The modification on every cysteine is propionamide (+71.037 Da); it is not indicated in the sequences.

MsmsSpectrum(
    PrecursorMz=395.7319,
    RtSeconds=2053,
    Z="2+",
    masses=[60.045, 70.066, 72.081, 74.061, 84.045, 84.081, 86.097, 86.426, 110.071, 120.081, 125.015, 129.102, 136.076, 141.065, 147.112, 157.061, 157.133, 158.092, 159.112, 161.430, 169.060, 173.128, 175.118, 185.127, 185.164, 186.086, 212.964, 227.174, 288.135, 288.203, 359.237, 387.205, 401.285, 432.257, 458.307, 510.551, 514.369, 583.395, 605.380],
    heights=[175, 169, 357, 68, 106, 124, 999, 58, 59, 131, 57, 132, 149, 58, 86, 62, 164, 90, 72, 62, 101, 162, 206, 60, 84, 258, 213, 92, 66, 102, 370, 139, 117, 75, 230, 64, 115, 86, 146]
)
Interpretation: ANFVAIR (secure, 99%)
Matched intensity: 55%
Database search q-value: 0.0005
Protein's organism: Bos taurus
Ions assigned: immonium L/I at 86.097 | y3 at 359.237 | immonium V at 72.081 | b2 at 186.086 | y4 at 458.307 | y1 at 175.118 | AI-28 internal at 157.133 | y5 at 605.380 | immonium F at 120.081 | y2 at 288.203 | b2-17 at 169.060 | a2 at 158.092 | AI internal at 185.127

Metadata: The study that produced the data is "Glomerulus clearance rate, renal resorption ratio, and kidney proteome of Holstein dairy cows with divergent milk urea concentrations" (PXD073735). The sample under study is from Bos taurus. Conditions of this sample: strain: German Holstein; material: kidney cortex and medulla; medium: total mixed ration, 15% crude protein. The proteins were cleaved with trypsin. The peptides were measured on Q Exactive HF.